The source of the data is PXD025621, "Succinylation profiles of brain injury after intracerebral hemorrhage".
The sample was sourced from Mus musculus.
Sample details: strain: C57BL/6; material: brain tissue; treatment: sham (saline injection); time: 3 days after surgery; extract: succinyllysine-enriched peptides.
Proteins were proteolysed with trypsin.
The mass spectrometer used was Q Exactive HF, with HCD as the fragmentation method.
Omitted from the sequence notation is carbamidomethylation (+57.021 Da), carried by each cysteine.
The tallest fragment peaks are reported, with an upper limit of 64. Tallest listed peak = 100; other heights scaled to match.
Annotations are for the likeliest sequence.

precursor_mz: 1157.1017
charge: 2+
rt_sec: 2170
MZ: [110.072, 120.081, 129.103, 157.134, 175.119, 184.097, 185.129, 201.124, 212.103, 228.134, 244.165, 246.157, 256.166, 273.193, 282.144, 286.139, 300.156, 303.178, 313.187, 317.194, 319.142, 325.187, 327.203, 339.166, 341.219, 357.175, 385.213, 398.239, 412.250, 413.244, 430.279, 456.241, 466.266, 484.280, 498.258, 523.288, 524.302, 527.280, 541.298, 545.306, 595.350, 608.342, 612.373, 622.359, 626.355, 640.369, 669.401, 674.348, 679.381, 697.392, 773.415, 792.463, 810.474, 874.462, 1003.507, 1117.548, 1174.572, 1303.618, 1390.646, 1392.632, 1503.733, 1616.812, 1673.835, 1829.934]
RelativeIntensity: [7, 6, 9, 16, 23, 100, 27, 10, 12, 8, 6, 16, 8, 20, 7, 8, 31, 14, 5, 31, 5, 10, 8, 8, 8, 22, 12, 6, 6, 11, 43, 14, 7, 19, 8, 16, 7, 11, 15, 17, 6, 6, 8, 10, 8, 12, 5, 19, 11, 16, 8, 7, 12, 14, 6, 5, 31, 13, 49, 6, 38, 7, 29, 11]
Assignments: y1 at 175.119; y2 at 246.157; y3 at 317.194; y4 at 430.279; y5 at 545.306; y6 at 674.348; y7 at 773.415; y8 at 874.462; y9 at 1003.507; y10 at 1117.548; y11 at 1174.572; y12 at 1303.618; y13 at 1390.646; y14 at 1503.733; y15 at 1616.812; y16 at 1673.835; y18 at 1829.934; b2 at 185.129; b3 at 256.166; b4 at 484.280; b5 at 541.298; b6 at 640.369; b7 at 697.392; b8 at 810.474; b4-H2O at 466.266; b5-H2O at 523.288; b6-H2O at 622.359; b7-H2O at 679.381; b8-H2O at 792.463; a2 at 157.134; a6 at 612.373; internal-IS at 201.124; internal-K[+100.0160]G at 286.139; internal-AK[+100.0160] at 300.156; internal-GVGI at 327.203; internal-AK[+100.0160]G at 357.175
Leading candidate: AIAK[+100.0160]GVGIISEGNETVEDIAAR
Probability correct: 99%
Formula: C98H165N27O37 | Calculated monoisotopic mass: 2312.1860 Da | Precursor error: +1.2 ppm | Intensity explained: 65% | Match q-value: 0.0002 | Observed mass: 2312.189 Da | Order taken from the database: A1-I2